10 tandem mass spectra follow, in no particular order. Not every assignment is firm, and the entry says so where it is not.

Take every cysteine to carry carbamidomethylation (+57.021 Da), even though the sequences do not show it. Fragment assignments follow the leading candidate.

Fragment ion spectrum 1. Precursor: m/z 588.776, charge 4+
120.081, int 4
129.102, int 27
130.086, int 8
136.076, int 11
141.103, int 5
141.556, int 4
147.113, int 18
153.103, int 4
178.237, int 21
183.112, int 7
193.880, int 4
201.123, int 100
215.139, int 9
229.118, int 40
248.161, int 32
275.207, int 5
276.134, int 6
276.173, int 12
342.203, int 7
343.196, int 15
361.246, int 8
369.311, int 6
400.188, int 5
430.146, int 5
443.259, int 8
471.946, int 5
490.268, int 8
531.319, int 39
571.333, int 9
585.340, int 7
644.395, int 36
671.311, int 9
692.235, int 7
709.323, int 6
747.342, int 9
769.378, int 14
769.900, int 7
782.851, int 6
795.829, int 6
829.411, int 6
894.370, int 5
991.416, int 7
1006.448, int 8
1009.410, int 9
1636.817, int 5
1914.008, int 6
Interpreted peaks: no ion series assigned
Proposed sequence: no reliable match
Neutral mass: 2351.075 Da

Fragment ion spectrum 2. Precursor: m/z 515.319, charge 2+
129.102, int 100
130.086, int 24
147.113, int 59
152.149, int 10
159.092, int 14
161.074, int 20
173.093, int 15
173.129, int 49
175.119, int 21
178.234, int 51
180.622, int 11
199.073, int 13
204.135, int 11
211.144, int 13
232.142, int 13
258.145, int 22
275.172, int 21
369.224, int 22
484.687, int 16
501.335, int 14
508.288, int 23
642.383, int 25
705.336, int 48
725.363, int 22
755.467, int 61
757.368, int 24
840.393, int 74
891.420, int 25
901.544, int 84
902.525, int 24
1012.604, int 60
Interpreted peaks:
mz,ion
147.113,y1 +K
275.172,y2 +Q
501.335,y4 +LL
901.544,y8
642.383,b6
755.467,b7 +L
129.102,y1-H2O
130.086,y1-NH3
258.145,y2-NH3
Proposed sequence: KGETILLQK
Chance of being right: 0.90
Monoisotopic mass: 1028.6230 Da
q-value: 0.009
Neutral mass: 1028.623 Da
Residues whose order the peaks leave open: G2-I5

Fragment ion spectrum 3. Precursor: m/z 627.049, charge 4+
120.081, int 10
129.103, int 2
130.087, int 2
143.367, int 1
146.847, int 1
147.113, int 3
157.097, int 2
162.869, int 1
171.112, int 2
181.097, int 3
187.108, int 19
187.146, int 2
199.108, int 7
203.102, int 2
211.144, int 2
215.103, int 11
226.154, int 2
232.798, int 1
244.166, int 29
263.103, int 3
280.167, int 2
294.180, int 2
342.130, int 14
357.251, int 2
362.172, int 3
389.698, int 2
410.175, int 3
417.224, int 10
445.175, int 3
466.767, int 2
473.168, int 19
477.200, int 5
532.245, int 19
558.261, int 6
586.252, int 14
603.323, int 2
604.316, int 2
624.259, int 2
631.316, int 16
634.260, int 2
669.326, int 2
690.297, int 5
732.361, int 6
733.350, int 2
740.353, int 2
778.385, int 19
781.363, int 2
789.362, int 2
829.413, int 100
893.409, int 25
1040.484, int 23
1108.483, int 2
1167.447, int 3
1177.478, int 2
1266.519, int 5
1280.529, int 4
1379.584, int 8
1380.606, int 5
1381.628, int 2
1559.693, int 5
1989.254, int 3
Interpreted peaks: no ion series assigned
Proposed sequence: unknown
Neutral mass: 2504.167 Da

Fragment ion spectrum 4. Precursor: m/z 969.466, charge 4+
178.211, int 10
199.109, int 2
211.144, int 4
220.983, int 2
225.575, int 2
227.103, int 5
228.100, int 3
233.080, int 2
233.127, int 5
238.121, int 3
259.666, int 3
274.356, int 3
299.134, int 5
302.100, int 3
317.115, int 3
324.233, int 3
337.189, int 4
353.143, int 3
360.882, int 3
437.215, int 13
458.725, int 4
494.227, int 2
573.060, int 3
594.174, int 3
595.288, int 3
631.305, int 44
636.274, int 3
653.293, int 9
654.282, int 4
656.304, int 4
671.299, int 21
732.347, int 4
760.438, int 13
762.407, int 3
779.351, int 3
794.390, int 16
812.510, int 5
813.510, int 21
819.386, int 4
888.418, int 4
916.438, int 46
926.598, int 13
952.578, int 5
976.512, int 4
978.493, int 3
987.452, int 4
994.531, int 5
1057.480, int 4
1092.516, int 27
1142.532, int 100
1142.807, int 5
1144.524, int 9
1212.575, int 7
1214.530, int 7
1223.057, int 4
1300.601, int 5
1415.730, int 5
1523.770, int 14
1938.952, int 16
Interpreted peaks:
mz,ion
631.305,y6
732.347,y7 +T
819.386,y8 +S
916.438,y9 +P
458.725,y9^2
1142.532,y11 +PE
1300.601,y13 +SA
1223.057,y24^2
671.299,b7
994.531,b10 +PLL
987.452,y20-NH3^2
653.293,b7-H2O
654.282,b7-NH3
976.512,b10-H2O
199.109,internal TP
211.144,internal PL
227.103,internal PE
299.134,internal PSN
437.215,internal PPGAN
656.304,internal PPYPSN
Proposed sequence: SNDPASVPLLPPGANPPYPSNPYASASAPEPSTPGSDQK
Chance of being right: 0.90
Monoisotopic mass: 3873.8333 Da
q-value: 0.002
Neutral mass: 3873.835 Da
Residues whose order the peaks leave open: S1-V7, P8-L10, P11-N15, P16-A26, S27-A28, P29-E30, P34-K39

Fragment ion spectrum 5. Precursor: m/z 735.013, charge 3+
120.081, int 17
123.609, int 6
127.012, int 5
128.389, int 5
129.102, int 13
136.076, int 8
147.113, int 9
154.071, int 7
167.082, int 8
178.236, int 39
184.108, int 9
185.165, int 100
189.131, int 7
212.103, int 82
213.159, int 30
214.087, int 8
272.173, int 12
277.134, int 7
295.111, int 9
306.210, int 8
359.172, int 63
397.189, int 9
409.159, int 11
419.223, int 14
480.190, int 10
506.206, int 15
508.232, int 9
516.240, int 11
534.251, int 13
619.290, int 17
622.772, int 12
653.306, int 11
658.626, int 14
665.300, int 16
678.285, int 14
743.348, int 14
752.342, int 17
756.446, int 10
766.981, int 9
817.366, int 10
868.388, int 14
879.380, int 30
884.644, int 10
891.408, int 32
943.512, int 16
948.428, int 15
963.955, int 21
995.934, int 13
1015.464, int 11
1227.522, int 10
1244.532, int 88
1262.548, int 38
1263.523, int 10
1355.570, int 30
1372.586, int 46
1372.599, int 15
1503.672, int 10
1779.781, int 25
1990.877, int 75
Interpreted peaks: no ion series assigned
Proposed sequence: unidentified
Neutral mass: 2202.017 Da

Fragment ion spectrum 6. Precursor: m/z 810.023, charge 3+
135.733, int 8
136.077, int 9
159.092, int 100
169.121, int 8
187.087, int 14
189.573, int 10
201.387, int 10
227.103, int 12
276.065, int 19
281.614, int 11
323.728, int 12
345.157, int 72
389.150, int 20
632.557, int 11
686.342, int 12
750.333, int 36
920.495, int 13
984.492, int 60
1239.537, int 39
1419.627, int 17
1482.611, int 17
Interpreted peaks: no ion series assigned
Proposed sequence: unidentified
Neutral mass: 2427.047 Da

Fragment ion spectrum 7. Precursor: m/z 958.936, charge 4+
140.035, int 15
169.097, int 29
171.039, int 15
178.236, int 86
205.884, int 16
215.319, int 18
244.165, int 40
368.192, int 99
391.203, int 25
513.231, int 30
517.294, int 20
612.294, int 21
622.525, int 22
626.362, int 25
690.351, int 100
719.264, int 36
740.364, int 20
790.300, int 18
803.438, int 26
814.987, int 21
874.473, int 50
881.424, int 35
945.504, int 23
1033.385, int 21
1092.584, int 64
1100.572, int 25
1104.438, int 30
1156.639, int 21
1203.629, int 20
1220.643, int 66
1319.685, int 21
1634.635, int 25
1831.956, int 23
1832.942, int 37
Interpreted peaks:
mz,ion
244.165,y2 +PK
391.203,y3 +M[Oxidation]
690.351,y6 +GEL
803.438,y7 +L
874.473,y8 +A
945.504,y9 +A
1092.584,y10 +F
1220.643,y11 +Q
1319.685,y12 +V
1831.956,y17
719.264,b8
790.300,b9 +A
1033.385,b12 +GGE
1104.438,b13 +A
1634.635,b19
1156.639,y11-CH4SO
1203.629,y11-NH3
169.097,internal PA
368.192,internal PAAQ
513.231,internal PATDQ
Proposed sequence: AM[Oxidation]AGGDEAAGGEAGADSAEPAAQPATDQVQFAALGELM[Oxidation]PK
Chance of being right: 0.90
Monoisotopic mass: 3831.7204 Da
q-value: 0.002
Neutral mass: 3831.715 Da
Residues whose order the peaks leave open: A1-A8, G10-E12, G14-E19, P20-Q23, P24-Q28, G35-L37, P39-K40

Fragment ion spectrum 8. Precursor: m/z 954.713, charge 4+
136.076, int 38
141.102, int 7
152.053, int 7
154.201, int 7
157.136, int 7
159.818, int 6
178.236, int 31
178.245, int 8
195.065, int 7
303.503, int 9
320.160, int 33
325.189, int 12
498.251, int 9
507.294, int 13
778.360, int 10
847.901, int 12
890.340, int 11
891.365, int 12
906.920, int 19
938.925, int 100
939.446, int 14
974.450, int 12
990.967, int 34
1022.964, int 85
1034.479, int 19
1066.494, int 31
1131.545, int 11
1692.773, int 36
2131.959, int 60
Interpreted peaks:
mz,ion
890.340,y8
1692.773,y17
938.925,y19^2 +PS
974.450,y20^2 +A
1022.964,y21^2 +P
2131.959,y22 +S
1066.494,y22^2
320.160,b3 +VGY
906.920,y19-CH4SO^2
990.967,y21-CH4SO^2
325.189,internal PVQ
136.076,immonium Y
Proposed sequence: VGYLPVQTVLEGDALESPAPSPQHGAGAALGGDDM[Oxidation]HSR
Chance of being right: 0.60
Neutral mass: 3814.823 Da

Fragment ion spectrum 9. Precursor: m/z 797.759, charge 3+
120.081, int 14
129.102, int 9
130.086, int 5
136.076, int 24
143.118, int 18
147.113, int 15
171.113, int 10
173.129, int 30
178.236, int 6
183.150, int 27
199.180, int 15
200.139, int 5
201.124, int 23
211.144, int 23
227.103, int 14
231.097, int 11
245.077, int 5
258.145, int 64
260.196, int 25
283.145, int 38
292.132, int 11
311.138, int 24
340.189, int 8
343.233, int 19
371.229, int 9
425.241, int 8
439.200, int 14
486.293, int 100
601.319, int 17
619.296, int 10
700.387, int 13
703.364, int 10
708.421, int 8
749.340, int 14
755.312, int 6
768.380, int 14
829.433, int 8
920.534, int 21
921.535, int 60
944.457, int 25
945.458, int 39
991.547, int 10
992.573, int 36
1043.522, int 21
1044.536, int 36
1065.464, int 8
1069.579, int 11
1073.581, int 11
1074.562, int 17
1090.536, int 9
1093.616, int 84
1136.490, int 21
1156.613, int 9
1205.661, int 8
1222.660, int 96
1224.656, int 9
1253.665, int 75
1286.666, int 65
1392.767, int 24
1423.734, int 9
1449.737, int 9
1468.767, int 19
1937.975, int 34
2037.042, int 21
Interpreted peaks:
mz,ion
1090.536,y9
1286.666,y11 +PV
1423.734,y12 +H
1937.975,y17
2037.042,y18 +V
1073.581,b19^2
768.380,y13-NH3^2
199.180,a2
Proposed sequence: LLQVSQVAEHPVVNMIQQMAR
Chance of being right: 0.20
Alternatives: GITPTQQM[Oxidation]ALQTAMQAIKSEVK isolated at M+1 (0.15)
Another sequence also explains some of the peaks.
Neutral mass: 2390.255 Da

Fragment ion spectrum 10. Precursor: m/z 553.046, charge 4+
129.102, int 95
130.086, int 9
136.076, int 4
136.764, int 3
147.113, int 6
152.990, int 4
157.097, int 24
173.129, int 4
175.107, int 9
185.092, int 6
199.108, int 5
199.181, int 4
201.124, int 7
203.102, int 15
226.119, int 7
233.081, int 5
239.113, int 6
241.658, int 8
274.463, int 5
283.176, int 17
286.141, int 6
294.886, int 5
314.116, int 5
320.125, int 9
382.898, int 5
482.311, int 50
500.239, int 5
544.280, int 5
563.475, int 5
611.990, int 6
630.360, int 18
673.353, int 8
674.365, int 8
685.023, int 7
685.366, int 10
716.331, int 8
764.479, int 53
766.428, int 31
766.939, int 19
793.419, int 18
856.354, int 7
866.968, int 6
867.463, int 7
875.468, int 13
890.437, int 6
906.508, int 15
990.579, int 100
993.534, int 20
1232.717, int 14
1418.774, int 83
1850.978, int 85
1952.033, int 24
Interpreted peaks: no ion series assigned
Proposed sequence: not identified
Neutral mass: 2208.155 Da

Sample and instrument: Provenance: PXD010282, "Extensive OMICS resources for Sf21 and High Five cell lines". Organisms in this study: Spodoptera frugiperda and Trichoplusia ni. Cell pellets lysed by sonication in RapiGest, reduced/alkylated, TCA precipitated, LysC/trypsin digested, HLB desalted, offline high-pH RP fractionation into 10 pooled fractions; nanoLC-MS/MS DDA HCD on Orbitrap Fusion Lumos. Proteolysis was carried out with trypsin. Processing: isotope clusters collapsed and converted to charge 1; other peaks left as measured.